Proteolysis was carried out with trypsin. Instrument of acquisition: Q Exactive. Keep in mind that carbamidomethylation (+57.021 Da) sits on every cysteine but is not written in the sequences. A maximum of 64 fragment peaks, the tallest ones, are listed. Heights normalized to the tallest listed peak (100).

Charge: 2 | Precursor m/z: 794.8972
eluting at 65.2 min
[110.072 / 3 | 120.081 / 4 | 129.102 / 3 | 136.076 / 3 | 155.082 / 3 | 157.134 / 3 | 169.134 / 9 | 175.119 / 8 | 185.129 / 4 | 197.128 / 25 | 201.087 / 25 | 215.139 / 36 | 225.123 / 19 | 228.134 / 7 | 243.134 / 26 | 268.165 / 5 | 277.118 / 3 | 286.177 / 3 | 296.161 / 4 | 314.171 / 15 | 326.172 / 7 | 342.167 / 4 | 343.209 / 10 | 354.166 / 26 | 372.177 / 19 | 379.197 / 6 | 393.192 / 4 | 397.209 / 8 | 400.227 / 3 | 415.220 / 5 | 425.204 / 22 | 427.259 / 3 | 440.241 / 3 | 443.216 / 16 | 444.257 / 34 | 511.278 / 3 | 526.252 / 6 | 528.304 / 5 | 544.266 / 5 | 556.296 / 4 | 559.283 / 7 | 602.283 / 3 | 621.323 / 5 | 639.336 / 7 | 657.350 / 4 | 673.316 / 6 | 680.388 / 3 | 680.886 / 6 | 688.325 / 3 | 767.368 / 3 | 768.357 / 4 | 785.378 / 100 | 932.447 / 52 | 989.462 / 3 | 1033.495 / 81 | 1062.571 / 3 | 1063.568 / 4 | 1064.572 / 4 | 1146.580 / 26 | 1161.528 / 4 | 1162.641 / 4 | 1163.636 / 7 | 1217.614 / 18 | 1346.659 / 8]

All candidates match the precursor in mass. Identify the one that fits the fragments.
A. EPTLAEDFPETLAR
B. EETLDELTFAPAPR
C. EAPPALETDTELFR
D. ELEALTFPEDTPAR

(D)
The number of matched b and y ions is 1 for A, 2 for B, 2 for C and 17 for D.

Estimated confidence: 99%
Peaks accounted for: y_1 at 175.119, y_3 at 343.209, y_4 at 444.257, y_5 at 559.283, y_6 at 688.325, y_7 at 785.378, y_7^2 at 393.192, y_8 at 932.447, y_9 at 1033.495, y_10 at 1146.580, y_11 at 1217.614, y_12 at 1346.659, b_2 at 243.134, b_3 at 372.177, b_4 at 443.216, b_5 at 556.296, b_6 at 657.350, y_7-H2O at 767.368, y_7-NH3 at 768.357, b_2-H2O at 225.123, b_3-H2O at 354.166, b_4-H2O at 425.204, b_6-H2O at 639.336, a_2 at 215.139, a_4 at 415.220, a_5 at 528.304, AL-CO internal at 157.134, AL internal at 185.129, EA internal at 201.087, ALT-H2O internal at 268.165, ALT internal at 286.177, LEA-H2O internal at 296.161, LEA internal at 314.171, F immonium at 120.081